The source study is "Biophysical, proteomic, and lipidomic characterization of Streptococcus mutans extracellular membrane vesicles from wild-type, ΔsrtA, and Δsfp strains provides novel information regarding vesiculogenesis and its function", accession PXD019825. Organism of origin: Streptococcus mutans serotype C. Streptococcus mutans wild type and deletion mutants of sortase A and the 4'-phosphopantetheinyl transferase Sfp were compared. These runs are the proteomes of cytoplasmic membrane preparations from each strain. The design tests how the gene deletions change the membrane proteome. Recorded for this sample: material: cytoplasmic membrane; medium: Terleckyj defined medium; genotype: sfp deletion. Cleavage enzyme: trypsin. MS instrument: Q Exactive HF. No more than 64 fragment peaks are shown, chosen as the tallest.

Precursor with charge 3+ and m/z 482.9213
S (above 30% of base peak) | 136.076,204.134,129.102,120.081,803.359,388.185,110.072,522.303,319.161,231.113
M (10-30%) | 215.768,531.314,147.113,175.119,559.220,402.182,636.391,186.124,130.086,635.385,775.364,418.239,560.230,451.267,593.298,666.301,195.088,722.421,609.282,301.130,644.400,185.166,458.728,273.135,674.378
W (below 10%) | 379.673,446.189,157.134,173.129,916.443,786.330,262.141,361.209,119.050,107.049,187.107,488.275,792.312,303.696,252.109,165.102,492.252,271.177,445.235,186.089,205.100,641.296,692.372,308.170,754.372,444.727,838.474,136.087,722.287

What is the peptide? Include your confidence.
(-17.03)-QFVNHGHILVDGK
Estimated confidence: 99%

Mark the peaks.
110.072 (imm H) | 120.081 (imm F) | 129.102 (y1-H2O) | 130.086 (y1-NH3) | 147.113 (y1) | 186.124 (y2-H2O) | 187.107 (y2-NH3) | 195.088 (HG internal) | 204.134 (y2) | 231.113 (a2) | 252.109 (NH internal) | 308.170 (GHI internal) | 319.161 (y3) | 402.182 (b7²⁺) | 446.189 (NHGH internal) | 458.728 (b8²⁺) | 488.275 (y9²⁺) | 531.314 (y5) | 609.282 (b5) | 644.400 (y6) | 666.301 (b6) | 775.364 (a7) | 786.330 (b7-NH3) | 803.359 (b7) | 838.474 (y8) | 916.443 (b8)
Probably mixed in: HYGSNYSIAYLR, 3+, precursor 481.91. Ions: 175.119 (y1) | 301.130 (b2) | 451.267 (y3) | 522.303 (y4) | 635.385 (y5) | 722.287 (b6) | 722.421 (y6)